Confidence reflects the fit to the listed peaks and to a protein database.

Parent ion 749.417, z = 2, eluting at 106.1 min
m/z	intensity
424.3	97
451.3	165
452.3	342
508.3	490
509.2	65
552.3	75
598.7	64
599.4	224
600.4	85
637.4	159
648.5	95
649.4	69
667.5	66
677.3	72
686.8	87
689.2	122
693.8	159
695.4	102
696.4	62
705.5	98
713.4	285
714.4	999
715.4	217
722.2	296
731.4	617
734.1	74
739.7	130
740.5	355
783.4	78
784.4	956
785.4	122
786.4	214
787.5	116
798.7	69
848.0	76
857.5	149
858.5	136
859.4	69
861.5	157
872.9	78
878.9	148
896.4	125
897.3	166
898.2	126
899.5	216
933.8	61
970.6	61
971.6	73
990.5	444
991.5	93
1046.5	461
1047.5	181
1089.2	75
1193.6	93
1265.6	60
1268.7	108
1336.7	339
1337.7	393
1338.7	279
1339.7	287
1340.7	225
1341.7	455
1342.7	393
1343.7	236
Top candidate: [+304.2071]-FFDFEGK[+304.2071]
Match confidence: very high
Lower-ranked matches: -
Modifications: a TMTpro tag on the N-terminus and a TMTpro tag on K7; Molecular formula: C60[13C]14H106N10[15N]4O18; Calculated monoisotopic mass: 1496.8161 Da; Share of listed intensity explained: 43%; Bond coverage: 6 of 6; Protein's organism: Rattus norvegicus; Cleavage: one end was not made by the enzyme
Ions assigned: y1 = 451.3 | y2 = 508.3 | y3 = 637.4 | y4 = 784.4 | y5 = 899.5 | y6 = 1046.5 | b1 = 452.3 | b2 = 599.4 | b3 = 714.4 | b4 = 861.5 | b5 = 990.5 | a1 = 424.3 | precursor-H2O++ = 740.5 | y2 iso1 = 509.2 | b2 iso1 = 600.4 | b3 iso1 = 715.4 | y4 iso1 = 785.4 | b5 iso1 = 991.5

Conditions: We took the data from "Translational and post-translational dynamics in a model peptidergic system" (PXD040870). The sample was sourced from Rattus norvegicus. Sample conditions: strain: Sprague Dawley; material: supraoptic nucleus (neuronal cell bodies); group: treatments mixed within TMT plex: control and 48 h water deprivation; fraction: 12. Digestion: trypsin. Run on Orbitrap Fusion Lumos, fragmented with CID. Expect fragment mass errors of up to 0.5 m/z.